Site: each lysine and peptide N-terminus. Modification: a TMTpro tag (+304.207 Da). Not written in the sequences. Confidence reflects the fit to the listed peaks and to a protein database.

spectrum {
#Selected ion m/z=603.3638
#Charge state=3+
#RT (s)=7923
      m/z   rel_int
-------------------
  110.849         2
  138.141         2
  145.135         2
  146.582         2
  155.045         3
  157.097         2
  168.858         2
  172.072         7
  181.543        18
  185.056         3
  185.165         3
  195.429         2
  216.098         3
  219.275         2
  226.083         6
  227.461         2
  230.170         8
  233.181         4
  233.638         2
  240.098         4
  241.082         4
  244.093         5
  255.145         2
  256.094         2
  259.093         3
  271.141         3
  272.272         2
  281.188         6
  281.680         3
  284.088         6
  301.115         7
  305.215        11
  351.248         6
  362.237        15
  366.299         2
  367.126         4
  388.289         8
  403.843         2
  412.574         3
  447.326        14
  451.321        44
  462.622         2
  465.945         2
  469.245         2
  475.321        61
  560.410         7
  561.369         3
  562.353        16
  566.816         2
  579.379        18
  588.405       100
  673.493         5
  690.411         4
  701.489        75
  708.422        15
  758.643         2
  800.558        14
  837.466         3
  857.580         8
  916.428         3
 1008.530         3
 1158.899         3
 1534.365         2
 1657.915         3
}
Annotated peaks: 451.32 y1 +K, 579.38 y2 +Q, 708.42 y3 +E, 837.47 y4 +E, 1008.53 y6 +GN, 362.24 b1 +G, 475.32 b2 +I, 588.41 b3 +I, 701.49 b4 +L, 800.56 b5 +V, 857.58 b6 +G, 561.37 y2-18, 562.35 y2-17, 281.68 y2-17^2+, 690.41 y3-18, 447.33 a2, 560.41 a3, 673.49 a4, 157.10 VG internal, 172.07 GN internal, 216.10 NE-28 internal, 226.08 NE-18 internal, 241.08 EE-18 internal, 244.09 NE internal, 259.09 EE internal, 271.14 VGN internal, 301.12 GNE internal, 305.22 cleaved tag
Possible identities:
1) GIILVGNEEQK (confident)
Modified residues: only the fixed ones | Molecular formula: C68[13C]14H140N16[15N]4O24 | Calculated monoisotopic mass: 1807.0700 Da | Bonds covered: 10 of 10 | Protein match: Complex I assembly factor ACAD9, mitochondrial (Acad9, Q8JZN5) | Position in protein: 156-166 | Taxon: Mus musculus | Order taken from the database: none

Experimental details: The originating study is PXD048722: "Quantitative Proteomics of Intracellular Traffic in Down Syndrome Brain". The sample under study is from Mus musculus. Sample details: strain: Ts65Dn x B6C3F1 offspring; material: cerebral cortex synaptic fraction; extract: Triton-insoluble synaptic fraction. Digestion of the proteins employed trypsin. The instrument used was Orbitrap Fusion.